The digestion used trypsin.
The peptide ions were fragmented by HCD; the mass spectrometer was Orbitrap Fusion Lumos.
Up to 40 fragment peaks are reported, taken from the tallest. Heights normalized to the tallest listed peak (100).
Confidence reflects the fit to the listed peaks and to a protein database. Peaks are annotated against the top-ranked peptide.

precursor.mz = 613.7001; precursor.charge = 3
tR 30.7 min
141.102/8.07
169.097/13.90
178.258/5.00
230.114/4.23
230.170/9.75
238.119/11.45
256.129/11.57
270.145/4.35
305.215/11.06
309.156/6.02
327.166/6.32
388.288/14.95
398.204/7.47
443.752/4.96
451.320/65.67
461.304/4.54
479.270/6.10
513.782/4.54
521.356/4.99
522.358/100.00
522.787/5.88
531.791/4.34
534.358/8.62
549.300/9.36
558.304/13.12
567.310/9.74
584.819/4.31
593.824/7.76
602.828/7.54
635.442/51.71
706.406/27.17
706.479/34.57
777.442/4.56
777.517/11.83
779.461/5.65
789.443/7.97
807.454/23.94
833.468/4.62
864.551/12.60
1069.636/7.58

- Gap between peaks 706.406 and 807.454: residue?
  With a residue mass of 101.048, threonine (T) matches the gap of 101.048.

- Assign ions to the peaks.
  * 451.320 = y1
* 522.358 = y2
* 635.442 = y3
* 706.479 = y4
* 777.517 = y5
* 864.551 = y6
* 534.358 = b2
* 706.406 = b4
* 807.454 = b5
* 531.791 = b8++
* 567.310 = b9++
* 602.828 = b10++
* 789.443 = b5-H2O
* 443.752 = b6-H2O++
* 479.270 = b7-H2O++
* 522.787 = b8-H2O++
* 558.304 = b9-H2O++
* 593.824 = b10-H2O++
* 779.461 = a5
* 141.102 = internal-PA-CO
* 169.097 = internal-PA
* 230.114 = internal-ASA
* 238.119 = internal-PAS-H2O
* 256.129 = internal-PAS
* 270.145 = internal-TPA
* 327.166 = internal-PASA
* 398.204 = internal-PASAA
* 305.215 = tag ion

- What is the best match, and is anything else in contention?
  TK[TMTpro]GDTPASAALAK[TMTpro]
Certainty: high, 99%